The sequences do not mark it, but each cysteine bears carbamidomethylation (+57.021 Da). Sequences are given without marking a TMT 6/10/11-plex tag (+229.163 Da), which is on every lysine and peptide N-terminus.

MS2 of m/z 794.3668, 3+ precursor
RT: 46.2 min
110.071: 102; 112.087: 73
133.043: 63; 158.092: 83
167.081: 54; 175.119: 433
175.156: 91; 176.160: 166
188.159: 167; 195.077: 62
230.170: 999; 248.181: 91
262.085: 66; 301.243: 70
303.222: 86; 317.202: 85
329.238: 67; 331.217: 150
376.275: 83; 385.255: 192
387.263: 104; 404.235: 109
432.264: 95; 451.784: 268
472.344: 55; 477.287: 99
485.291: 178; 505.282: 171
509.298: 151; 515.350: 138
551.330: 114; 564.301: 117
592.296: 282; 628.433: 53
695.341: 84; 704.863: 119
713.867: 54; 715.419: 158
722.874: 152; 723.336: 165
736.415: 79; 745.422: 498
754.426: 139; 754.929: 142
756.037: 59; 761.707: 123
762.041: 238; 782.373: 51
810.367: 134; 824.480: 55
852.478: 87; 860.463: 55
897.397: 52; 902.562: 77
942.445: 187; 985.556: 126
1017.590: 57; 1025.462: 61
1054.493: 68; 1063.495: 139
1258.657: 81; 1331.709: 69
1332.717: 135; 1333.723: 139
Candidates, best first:
  TTCMSSQGS[Phospho]DDEQIKR (prob. 0.99)
Calculated monoisotopic mass: 2380.0806 Da
Cleavages seen: 11 of 15
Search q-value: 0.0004
From protein: Septin-10 (SEPTIN10, Q9P0V9)
Location: 20-35
Residues whose order the peaks leave open: G8-D10, Q13-K15
What each peak is: y1 175.119 | y4²⁺ 387.263 | y5 902.562 | y5²⁺ 451.784 | y6 1017.590 | y6²⁺ 509.298 | b1 331.217 | b2 432.264 | b3 592.296 | b4 723.336 | b5 810.367 | b6 897.397 | b7 1025.462 | y1-NH3 158.092 | y2-NH3 515.350 | y3-NH3 628.433 | y9-H3PO4 1258.657 | a1 303.222 | a3 564.301 | a4 695.341 | a5 782.373 | parent-H3PO4³⁺ 761.707 | imm R-NH3 112.087 | imm C(cam) 133.043 | intact tag 230.170 | parent-H3PO4³⁺ M+1 762.041

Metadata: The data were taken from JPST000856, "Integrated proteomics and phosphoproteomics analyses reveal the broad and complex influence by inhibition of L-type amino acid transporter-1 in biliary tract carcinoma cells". The sample comes from Homo sapiens. Experimental condition: strain: KKU-213; material: biliary tract cancer cells; extract: IMAC phosphopeptide enrichment. The proteins underwent trypsin digestion. Spectra were acquired on Q Exactive.